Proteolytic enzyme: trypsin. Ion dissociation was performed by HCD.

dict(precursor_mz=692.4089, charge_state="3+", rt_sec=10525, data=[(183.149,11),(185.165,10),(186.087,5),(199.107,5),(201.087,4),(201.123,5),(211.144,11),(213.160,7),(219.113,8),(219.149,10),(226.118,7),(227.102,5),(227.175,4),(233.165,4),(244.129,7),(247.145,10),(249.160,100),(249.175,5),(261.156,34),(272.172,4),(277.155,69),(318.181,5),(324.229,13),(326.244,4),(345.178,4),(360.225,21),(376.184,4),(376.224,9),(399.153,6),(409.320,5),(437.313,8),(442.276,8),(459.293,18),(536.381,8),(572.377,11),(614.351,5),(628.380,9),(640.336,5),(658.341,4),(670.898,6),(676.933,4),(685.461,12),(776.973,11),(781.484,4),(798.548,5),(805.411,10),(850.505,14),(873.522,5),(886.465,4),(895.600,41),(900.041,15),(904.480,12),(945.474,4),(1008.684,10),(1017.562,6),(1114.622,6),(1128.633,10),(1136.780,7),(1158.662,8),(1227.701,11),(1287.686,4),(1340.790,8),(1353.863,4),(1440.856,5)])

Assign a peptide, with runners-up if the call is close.
YLVFAESEKLPLLIVVNK
Posterior probability: 99%
Runners-up: nothing close

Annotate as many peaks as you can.
mz,ion
183.149,internal LP-CO
185.165,internal LV-CO
201.087,internal AE
211.144,internal LP
213.160,internal LV
219.113,internal FA
219.149,internal VF-CO
227.175,internal LL
244.129,y2-NH3
247.145,internal VF
249.160,a2
261.156,y2
277.155,b2
318.181,internal VFA
324.229,internal LPL
326.244,internal LIV
345.178,internal SEK
360.225,y3
376.224,b3
437.313,internal LPLL
459.293,y4
536.381,internal PLLIV
572.377,y5
676.933,y12^2+
685.461,y6
776.973,y14^2+
798.548,y7
850.505,y15^2+
895.600,y8
900.041,y16^2+
1008.684,y9
1136.780,y10

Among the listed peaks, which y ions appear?
y2, y3, y4, y5, y6, y7, y8, y9, y10, y12, y14, y15 and y16.

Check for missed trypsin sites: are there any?
1 skipped, after K9.